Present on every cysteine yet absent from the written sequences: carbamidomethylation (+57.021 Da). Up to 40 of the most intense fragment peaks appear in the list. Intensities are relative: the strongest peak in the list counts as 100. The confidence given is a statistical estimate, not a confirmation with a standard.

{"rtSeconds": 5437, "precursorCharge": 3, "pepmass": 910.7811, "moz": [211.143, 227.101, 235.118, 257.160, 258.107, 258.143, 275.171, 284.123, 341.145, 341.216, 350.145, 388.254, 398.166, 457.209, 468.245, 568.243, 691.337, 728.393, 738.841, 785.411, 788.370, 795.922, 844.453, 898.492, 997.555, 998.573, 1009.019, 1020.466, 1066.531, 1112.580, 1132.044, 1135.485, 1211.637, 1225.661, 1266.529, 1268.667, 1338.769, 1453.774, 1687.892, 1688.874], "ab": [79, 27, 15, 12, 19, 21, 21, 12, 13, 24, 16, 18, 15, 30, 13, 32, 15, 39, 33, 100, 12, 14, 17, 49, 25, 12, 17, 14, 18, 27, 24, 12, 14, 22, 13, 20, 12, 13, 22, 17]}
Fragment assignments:
275.17,y2
388.25,y3
728.39,y6
785.41,y7
898.49,y8
997.56,y9
1112.58,y10
1225.66,y11
1338.77,y12
1453.77,y13
795.92,y14^2
1687.89,y15
844.45,y15^2
1009.02,y19^2
1066.53,y20^2
1132.04,y21^2
258.11,b3
468.25,b5
257.16,y2-H2O
258.14,y2-NH3
211.14,int(PL)
227.10,int(EP)
235.12,int(PH)
284.12,int(GEP)
341.15,int(PNE)
350.15,int(PHD)
398.17,int(GPNE)
457.21,int(PLMD)
691.34,int(PHDILD)
Sequences that fit:
1. AGEPLMDGSANPHDILDVLGPNELQK: 99%
Share of listed intensity explained: 78%; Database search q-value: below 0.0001; Protein match: DNA-directed RNA polymerase subunit beta' (rpoC, A0A0K2G9J9); Location: 1195-1220; Species: Nitrospira moscoviensis

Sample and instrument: Taxonomy: Nitrospira moscoviensis. The sample: run type: fraction series; strain: M-1; genome: NZ_CP011801.1; material: cells; medium: NOB mineral salts medium with nitrite; setting: membrane bioreactor, steady state; extract: soluble protein fraction, high pH reversed-phase fractionated; fraction: high pH fraction 8. Cleaved with trypsin. Measurements were performed with Q Exactive as the instrument.